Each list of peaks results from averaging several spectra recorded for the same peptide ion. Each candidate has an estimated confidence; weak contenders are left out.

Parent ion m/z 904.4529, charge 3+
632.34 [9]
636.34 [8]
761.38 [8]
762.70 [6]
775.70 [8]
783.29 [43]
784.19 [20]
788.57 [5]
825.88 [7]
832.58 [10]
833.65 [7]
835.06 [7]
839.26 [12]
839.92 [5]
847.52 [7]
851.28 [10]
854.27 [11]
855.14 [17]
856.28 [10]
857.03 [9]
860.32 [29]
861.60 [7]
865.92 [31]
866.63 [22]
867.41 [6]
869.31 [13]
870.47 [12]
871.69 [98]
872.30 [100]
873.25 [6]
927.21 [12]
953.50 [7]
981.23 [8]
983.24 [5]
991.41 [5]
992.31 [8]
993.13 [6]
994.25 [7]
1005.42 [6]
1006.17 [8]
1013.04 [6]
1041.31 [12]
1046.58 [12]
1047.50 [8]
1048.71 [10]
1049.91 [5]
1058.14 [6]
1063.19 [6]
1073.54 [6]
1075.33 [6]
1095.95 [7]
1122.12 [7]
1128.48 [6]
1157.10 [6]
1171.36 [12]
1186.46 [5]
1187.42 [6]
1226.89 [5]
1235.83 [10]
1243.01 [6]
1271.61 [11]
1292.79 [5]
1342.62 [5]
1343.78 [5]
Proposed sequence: KLEFLAS[+79.9663]LKNESPQWVEETNIR, probability 0.50; or KLEFLASLKNES[+79.9663]PQWVEETNIR, probability 0.45
The site of the modification is ambiguous.
Matched peaks under the best match: y5 632.34, y6 761.38, b7-H2O 851.28, y7 860.32, y14²⁺ 865.92, b7 869.31, p-H3PO4³⁺ 871.69, b16-H3PO4²⁺ 927.21, b17-H3PO4²⁺ 991.41, y17-H3PO4²⁺ 992.31, y16²⁺ 1005.42, y17²⁺ 1041.31, y8 1046.58, y8 iso1 1047.50, y18-H3PO4²⁺ 1048.71, y19-H3PO4²⁺ 1122.12, y19²⁺ 1171.36, y20²⁺ 1235.83, y10 1271.61, b12-H3PO4 1342.62, b12-H3PO4 iso1 1343.78

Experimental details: The sample was obtained from Plasmodium falciparum. Fragmentation method: CID. MS2 resolution: low (0.5 m/z tolerance).